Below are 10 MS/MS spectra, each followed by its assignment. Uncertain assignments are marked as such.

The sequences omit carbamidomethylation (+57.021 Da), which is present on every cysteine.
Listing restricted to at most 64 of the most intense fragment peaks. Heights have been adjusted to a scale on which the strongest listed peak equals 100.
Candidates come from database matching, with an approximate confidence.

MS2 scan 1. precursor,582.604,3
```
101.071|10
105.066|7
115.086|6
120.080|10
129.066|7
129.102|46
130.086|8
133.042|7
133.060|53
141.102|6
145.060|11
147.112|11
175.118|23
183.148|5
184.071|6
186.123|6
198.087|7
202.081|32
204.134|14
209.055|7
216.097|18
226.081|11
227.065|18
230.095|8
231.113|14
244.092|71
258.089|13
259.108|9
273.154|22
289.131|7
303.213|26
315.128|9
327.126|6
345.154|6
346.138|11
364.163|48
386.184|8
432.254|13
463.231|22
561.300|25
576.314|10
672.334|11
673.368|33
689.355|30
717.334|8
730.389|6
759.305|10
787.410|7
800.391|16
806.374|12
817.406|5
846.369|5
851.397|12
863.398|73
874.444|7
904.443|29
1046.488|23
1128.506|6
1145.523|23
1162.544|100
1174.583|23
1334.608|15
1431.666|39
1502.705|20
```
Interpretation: DQAPCKGDSGGPLVCGK - very strong
Calculated mass: 1744.7873 Da | Organism: Homo sapiens
Assigned peaks: 101.071: immonium Q, 129.102: y1-18, 130.086: y1-17, 133.042: immonium C(cam), 147.112: y1, 184.071: internal-SGG-18, 186.123: y2-18, 202.081: internal-SGG, 204.134: y2, 216.097: a2, 226.081: b2-18, 227.065: b2-17, 244.092: b2, 315.128: b3, 364.163: y3, 386.184: internal-PCK, 463.231: y4, 576.314: y5, 673.368: y6, 730.389: y7, 787.410: y8, 874.444: y9, 1046.488: y11, 1174.583: y12, 1334.608: y13, 1431.666: y14, 1502.705: y15

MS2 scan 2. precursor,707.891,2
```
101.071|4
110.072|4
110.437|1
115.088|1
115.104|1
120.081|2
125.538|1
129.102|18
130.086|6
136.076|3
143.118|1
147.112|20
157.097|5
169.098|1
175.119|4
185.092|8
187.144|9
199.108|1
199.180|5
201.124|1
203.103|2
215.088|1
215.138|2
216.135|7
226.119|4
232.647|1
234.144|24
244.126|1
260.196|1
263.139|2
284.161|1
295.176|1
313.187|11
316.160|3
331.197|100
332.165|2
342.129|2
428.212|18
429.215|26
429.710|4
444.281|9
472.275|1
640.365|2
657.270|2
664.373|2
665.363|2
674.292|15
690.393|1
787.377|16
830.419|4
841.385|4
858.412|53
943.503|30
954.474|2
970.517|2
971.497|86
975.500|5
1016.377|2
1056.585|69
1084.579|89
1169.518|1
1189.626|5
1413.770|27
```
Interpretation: RVCEEIAIIPSK - very strong
Calculated mass: 1413.7650 Da | Organism: Homo sapiens
Assigned peaks: 129.102: y1-18, 130.086: y1-17, 147.112: y1, 157.097: internal-PS-28, 185.092: internal-PS, 216.135: y2-18, 234.144: y2, 313.187: y3-18, 331.197: y3, 429.710: b7^2, 444.281: y4, 657.270: b5-17, 674.292: b5, 787.377: b6, 830.419: a7, 841.385: b7-17, 858.412: b7, 943.503: a8, 954.474: b8-17, 971.497: b8, 1056.585: a9, 1084.579: b9

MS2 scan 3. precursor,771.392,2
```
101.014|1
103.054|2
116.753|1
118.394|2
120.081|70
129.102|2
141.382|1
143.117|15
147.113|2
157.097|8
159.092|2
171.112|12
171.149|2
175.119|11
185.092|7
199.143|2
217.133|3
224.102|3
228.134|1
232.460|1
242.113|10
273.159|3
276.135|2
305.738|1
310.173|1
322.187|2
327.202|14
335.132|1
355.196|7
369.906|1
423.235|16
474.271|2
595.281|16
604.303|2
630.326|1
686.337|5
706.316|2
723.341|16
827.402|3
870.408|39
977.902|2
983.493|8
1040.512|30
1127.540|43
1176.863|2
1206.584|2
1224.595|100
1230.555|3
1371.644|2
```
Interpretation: GIFPSGLFQGDTFR - very strong
Calculated mass: 1540.7674 Da | Organism: Homo sapiens
Assigned peaks: 120.081: immonium F, 143.117: a2, 157.097: internal-PS-28, 171.112: b2, 175.119: y1, 185.092: internal-PS, 224.102: internal-PSG-18, 242.113: internal-PSG, 276.135: internal-FQ, 322.187: y2, 355.196: internal-PSGL, 423.235: y3, 595.281: y5, 630.326: internal-PSGLFQ, 686.337: y12^2, 706.316: y6-17, 723.341: y6, 870.408: y7, 983.493: y8, 1040.512: y9, 1127.540: y10, 1206.584: y11-18, 1224.595: y11

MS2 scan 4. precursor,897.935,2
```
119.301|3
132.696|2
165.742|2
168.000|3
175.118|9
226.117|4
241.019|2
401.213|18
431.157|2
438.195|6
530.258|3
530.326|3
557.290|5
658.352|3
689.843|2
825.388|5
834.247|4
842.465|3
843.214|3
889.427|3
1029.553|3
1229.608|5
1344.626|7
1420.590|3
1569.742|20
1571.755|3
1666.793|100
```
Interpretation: AGPPQDNSGEALKEPER - very strong
Calculated mass: 1793.8544 Da | Organism: Homo sapiens
Assigned peaks: 175.118: y1, 226.117: b3, 401.213: y3, 438.195: internal-PPQD, 530.258: y4, 658.352: y5, 825.388: y15-17^2, 842.465: y7, 1229.608: y11, 1344.626: y12, 1569.742: y14, 1666.793: y15

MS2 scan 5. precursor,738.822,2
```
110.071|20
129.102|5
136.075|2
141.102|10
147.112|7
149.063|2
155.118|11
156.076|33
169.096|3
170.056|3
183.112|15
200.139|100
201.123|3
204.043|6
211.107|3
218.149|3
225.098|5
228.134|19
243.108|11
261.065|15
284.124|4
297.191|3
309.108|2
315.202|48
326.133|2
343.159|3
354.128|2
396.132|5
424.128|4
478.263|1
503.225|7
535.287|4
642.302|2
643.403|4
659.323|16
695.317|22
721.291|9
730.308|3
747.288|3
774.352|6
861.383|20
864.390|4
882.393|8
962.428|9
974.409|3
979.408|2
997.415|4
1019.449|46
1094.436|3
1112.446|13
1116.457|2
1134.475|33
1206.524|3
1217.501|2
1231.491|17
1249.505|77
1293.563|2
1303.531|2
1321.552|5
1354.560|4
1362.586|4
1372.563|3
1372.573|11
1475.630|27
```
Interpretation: LEMEDYPSFM[+15.9949]AK - moderate; or LEM[+15.9949]EDYPSFMAK - very weak
Same sequence; the site is what is uncertain.
Organism: Homo sapiens
Assigned peaks under the best match: 129.102: y1-18, 136.075: immonium Y, 147.112: y1, 200.139: y2-18, 201.123: y2-17, 218.149: y2, 503.225: b4, 535.287: y5-64, 730.308: precursor-17^2, 974.409: y8, 1094.436: b9-18, 1112.446: b9, 1217.501: y10-17

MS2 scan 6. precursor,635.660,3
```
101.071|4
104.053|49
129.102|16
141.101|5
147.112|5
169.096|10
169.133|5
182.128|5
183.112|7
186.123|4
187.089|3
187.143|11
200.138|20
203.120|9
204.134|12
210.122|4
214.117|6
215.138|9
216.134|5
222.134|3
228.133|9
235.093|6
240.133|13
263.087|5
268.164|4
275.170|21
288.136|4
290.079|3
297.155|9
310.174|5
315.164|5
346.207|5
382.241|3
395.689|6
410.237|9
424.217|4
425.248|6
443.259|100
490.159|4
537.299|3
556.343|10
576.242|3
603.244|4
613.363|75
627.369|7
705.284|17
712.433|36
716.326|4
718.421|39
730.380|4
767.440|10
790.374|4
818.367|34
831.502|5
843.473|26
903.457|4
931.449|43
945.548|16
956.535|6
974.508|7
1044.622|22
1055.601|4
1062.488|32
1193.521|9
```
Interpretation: SKAECEILMMVGLPAAGK - very strong
Calculated mass: 1903.9570 Da | Organism: Homo sapiens
Assigned peaks: 104.053: immonium M, 129.102: y1-18, 141.101: internal-PA-28, 147.112: y1, 169.096: internal-PA, 186.123: y2-18, 200.138: internal-KA, 204.134: y2, 216.134: b2, 222.134: y5^2, 235.093: internal-MM-28, 240.133: internal-PAA, 263.087: internal-MM, 268.164: internal-GLP, 275.170: y3, 288.136: internal-MVG, 290.079: internal-EC, 297.155: internal-PAAG, 346.207: y4, 443.259: y5, 490.159: internal-AECE, 556.343: y6, 576.242: b5, 613.363: y7, 705.284: b6, 712.433: y8, 790.374: a7, 818.367: b7, 843.473: y9, 903.457: a8, 931.449: b8, 974.508: y10, 1062.488: b9, 1193.521: b10

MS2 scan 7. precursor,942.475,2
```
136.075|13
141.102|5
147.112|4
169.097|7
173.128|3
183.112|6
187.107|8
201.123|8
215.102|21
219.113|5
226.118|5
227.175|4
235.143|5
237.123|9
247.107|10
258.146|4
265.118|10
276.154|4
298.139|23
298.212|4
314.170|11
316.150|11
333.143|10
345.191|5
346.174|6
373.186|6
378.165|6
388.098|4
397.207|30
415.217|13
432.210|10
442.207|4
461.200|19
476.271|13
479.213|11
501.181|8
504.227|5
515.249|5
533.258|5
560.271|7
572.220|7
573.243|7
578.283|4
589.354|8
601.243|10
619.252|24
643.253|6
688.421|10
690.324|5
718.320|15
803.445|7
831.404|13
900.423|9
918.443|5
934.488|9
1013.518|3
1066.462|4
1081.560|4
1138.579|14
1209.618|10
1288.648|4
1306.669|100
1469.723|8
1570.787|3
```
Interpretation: VDVTYPAGFMDVISIEK - very strong
Calculated mass: 1882.9387 Da | Organism: Homo sapiens
Assigned peaks: 136.075: immonium Y, 141.102: internal-PA-28, 147.112: y1, 169.097: internal-PA, 173.128: internal-VT-28, 183.112: internal-VT-18, 187.107: a2, 201.123: internal-VT, 215.102: b2, 226.118: internal-PAG, 237.123: internal-TY-28, 247.107: internal-TY-18, 258.146: y2-18, 265.118: internal-TY, 276.154: y2, 298.139: internal-DVT-18, 314.170: b3, 316.150: internal-DVT, 373.186: internal-PAGF, 397.207: b4-18, 415.217: b4, 476.271: y4, 479.213: internal-DVTY, 504.227: internal-PAGFM, 560.271: b5-18, 578.283: b5, 589.354: y5, 619.252: internal-PAGFMD, 688.421: y6, 803.445: y7, 934.488: y8, 1081.560: y9, 1138.579: y10, 1209.618: y11, 1288.648: y12-18, 1306.669: y12, 1469.723: y13, 1570.787: y14

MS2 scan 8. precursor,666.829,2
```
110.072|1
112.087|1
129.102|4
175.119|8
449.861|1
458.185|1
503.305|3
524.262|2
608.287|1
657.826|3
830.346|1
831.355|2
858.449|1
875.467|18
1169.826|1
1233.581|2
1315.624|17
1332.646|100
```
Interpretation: VGEGDKEDATRR - strong
Calculated mass: 1331.6430 Da | Organism: Homo sapiens
Assigned peaks: 112.087: immonium R-17, 129.102: a2, 175.119: y1, 458.185: b5, 503.305: y4, 524.262: y9^2, 608.287: y11-18^2, 657.826: precursor-18^2, 830.346: b8, 858.449: y7-17, 875.467: y7, 1233.581: y11, 1332.646: precursor

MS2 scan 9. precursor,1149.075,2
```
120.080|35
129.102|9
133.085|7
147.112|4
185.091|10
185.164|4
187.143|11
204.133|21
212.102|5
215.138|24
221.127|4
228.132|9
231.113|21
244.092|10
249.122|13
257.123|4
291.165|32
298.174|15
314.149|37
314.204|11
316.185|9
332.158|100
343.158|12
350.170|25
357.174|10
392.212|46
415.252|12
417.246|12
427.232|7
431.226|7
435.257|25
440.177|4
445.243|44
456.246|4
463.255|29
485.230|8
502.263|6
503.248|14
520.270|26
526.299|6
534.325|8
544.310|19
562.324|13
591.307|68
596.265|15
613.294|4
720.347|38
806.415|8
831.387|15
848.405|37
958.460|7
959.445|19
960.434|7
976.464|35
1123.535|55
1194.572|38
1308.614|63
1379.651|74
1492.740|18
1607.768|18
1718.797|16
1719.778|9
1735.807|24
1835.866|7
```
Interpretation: FTTLVQDLANAFQQEAQTSGK - very strong
Calculated mass: 2296.1335 Da | Organism: Homo sapiens
Assigned peaks: 120.080: immonium F, 129.102: y1-18, 147.112: y1, 187.143: internal-TL-28, 204.133: y2, 215.138: internal-TL, 221.127: a2, 228.132: internal-VQ, 231.113: b2-18, 244.092: internal-QD, 249.122: b2, 257.123: internal-QQ, 291.165: y3, 298.174: internal-TTL-18, 314.204: internal-TLV, 316.185: internal-TTL, 332.158: b3-18, 343.158: internal-VQD, 350.170: b3, 357.174: internal-QDL, 392.212: y4, 415.252: internal-TTLV, 435.257: a4, 445.243: b4-18, 456.246: internal-LVQD, 463.255: b4, 502.263: y5-18, 503.248: y5-17, 520.270: y5, 534.325: a5, 544.310: b5-18, 562.324: b5, 591.307: y6, 720.347: y7, 831.387: y8-17, 848.405: y8, 958.460: y9-18, 959.445: y9-17, 976.464: y9, 1123.535: y10, 1194.572: y11, 1308.614: y12, 1379.651: y13, 1492.740: y14, 1607.768: y15, 1718.797: y16-17, 1735.807: y16

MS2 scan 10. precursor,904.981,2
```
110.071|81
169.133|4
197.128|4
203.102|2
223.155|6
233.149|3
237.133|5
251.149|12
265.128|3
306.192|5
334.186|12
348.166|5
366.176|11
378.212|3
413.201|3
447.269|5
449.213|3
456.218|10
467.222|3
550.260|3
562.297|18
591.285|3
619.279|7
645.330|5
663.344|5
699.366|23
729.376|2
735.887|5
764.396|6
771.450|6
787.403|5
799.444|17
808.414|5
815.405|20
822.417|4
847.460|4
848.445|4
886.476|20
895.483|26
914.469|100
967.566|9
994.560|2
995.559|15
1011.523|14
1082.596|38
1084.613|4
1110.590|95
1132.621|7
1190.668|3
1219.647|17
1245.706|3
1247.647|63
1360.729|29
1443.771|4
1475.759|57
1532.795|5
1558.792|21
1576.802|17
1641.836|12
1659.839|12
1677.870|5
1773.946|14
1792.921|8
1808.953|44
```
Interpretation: DSPRYPVVPVHLDTTI - very strong
Calculated mass: 1807.9468 Da | Organism: Homo sapiens
Assigned peaks: 110.071: immonium H, 169.133: internal-PV-28, 197.128: internal-PV, 203.102: internal-TT, 223.155: internal-HL-28, 233.149: y2, 237.133: internal-VH, 251.149: internal-HL, 334.186: internal-PVH, 366.176: internal-HLD, 447.269: internal-PVHL, 456.218: b4, 467.222: internal-HLDT, 562.297: y5, 591.285: a5, 619.279: b5, 663.344: internal-PVHLDT, 699.366: y6, 729.376: b13-18^2, 787.403: a7, 815.405: b7, 847.460: y15^2, 886.476: a8, 895.483: y8, 914.469: b8, 994.560: y9, 1011.523: b9, 1082.596: a10, 1110.590: b10, 1190.668: y11, 1219.647: a11, 1247.647: b11, 1360.729: b12, 1475.759: b13, 1558.792: b14-18, 1576.802: b14, 1659.839: b15-18, 1677.870: b15, 1808.953: precursor

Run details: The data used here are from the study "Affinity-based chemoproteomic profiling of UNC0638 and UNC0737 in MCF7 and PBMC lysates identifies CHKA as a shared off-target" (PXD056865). Sample species: Homo sapiens. Affinity-based chemoproteomics was used to find protein targets of the G9a/GLP inhibitor UNC0638 and its inactive control UNC0737. A biotinylated UNC0638 analogue on streptavidin beads enriched binders from MCF7 or PBMC lysates pre-incubated with DMSO, UNC0638 or UNC0737 as competitors. Cleaved with trypsin. Run on Q Exactive. These are deconvoluted peaks, so an ion of higher charge, the precursor included, can appear at its 1+ m/z.